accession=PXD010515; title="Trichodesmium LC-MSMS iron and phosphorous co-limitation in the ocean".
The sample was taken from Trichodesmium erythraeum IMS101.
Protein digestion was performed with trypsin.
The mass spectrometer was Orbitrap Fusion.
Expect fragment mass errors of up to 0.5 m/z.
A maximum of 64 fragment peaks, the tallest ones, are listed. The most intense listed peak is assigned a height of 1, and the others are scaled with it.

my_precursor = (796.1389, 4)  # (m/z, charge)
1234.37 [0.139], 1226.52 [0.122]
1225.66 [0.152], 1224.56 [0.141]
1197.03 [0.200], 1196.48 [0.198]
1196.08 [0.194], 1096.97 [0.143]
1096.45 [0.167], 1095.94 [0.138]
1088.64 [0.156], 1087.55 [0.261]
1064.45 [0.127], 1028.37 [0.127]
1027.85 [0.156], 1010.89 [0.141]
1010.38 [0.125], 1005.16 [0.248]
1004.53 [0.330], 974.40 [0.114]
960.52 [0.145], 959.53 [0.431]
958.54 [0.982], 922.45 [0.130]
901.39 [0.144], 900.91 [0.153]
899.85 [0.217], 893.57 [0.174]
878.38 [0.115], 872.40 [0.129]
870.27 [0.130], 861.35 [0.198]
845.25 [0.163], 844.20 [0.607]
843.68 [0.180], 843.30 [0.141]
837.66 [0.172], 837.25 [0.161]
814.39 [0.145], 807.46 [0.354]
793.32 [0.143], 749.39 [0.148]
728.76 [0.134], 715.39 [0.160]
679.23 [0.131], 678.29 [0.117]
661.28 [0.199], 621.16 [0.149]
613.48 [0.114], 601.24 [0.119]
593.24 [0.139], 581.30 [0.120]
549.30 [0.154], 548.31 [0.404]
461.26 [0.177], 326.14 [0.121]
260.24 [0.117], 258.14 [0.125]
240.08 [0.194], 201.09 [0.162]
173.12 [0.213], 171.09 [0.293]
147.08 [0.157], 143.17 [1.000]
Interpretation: AVSIDPAHSLGDAFGMDLC[Carbamidomethyl]HEPSIISSNLK
P(correct): 0.99
Alternative assignments: none
Elemental formula: C137H217N37O46S2
Precursor error: +1.4 ppm
Matched intensity: 48%
Taxon: Trichodesmium erythraeum
Ion assignments: 143.17 is a2, 147.08 is y1, 171.09 is b2, 240.08 is b3-18, 258.14 is b3, 260.24 is y2, 461.26 is y4, 548.31 is y5, 549.30 is y5 isotope, 601.24 is y16^3, 661.28 is y6, 749.39 is y13^2, 872.40 is y15^2, 878.38 is b9, 901.39 is y16^2, 958.54 is y9, 959.53 is y9 isotope, 974.40 is y17^2, 1004.53 is y28^3, 1087.55 is y10, 1088.64 is y10 isotope, 1096.45 is y20^2, 1196.08 is y22^2, 1224.56 is y11